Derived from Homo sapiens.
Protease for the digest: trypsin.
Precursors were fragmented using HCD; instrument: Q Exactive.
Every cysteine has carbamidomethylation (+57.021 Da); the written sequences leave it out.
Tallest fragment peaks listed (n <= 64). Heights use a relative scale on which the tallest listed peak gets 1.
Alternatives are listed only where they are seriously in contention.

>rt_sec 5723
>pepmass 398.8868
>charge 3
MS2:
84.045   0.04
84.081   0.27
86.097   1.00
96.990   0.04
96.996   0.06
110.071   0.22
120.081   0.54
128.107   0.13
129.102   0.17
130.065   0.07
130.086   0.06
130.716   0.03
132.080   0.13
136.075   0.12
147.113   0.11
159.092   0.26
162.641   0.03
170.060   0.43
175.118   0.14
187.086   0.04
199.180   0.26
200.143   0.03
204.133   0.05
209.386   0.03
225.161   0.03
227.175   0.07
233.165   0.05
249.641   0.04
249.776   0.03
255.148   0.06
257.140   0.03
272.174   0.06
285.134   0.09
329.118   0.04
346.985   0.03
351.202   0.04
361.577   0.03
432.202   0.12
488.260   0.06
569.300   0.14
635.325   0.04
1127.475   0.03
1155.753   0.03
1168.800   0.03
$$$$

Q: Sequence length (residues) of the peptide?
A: 9 amino acid residues.

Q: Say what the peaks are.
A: y1 +K 147.113 | y2 +G 204.133 | y3 +F 351.202 | y4 +H 488.260 | y5 +F 635.325 | y1-H2O 129.102 | y1-NH3 130.086 | a2 272.174 | internal LL-CO 199.180 | internal LL 227.175 | internal FH-CO 257.140 | internal FH 285.134 | internal FFH 432.202 | immonium K-NH3 84.081 | immonium L/I 86.097 | immonium H 110.071 | immonium F 120.081 | immonium W 159.092

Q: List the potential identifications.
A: WLLFFHFGK, probability 0.99

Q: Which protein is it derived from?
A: DnaJ homolog subfamily C member 10 (DNAJC10, Q8IXB1), residues 367 to 375.